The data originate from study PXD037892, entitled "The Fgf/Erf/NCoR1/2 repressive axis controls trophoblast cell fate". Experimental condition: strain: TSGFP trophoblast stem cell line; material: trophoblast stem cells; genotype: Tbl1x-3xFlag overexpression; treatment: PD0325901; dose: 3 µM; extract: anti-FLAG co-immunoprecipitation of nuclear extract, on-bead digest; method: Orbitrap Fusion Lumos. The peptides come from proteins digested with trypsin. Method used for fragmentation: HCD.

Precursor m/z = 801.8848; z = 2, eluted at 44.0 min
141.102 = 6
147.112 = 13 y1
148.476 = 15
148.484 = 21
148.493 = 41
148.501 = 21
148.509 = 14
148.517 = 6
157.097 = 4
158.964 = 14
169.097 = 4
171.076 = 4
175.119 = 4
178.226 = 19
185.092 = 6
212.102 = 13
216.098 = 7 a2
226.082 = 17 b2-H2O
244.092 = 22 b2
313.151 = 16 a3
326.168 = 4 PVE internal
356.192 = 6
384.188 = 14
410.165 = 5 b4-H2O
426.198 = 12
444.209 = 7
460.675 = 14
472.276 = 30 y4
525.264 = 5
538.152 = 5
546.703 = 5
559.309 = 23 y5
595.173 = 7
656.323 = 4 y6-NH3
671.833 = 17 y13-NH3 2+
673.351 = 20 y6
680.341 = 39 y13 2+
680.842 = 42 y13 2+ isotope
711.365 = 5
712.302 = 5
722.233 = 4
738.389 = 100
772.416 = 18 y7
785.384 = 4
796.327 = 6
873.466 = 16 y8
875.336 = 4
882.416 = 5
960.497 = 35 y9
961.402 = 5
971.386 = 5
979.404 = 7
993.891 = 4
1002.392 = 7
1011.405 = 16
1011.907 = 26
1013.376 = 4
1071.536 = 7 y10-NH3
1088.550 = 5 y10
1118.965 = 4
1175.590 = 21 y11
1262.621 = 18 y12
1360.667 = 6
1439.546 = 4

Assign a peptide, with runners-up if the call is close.
ENPSSQSTVNSPVEK
Reliability: 0.99

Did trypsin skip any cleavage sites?
The peptide contains none.

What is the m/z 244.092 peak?
At m/z 244.092 the ion is b2, which denotes the first 2 residues (EN), charge 1+.

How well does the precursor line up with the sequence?
By calculation the m/z is 801.8839, which means an error of +1.1 ppm.

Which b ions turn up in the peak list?
b2.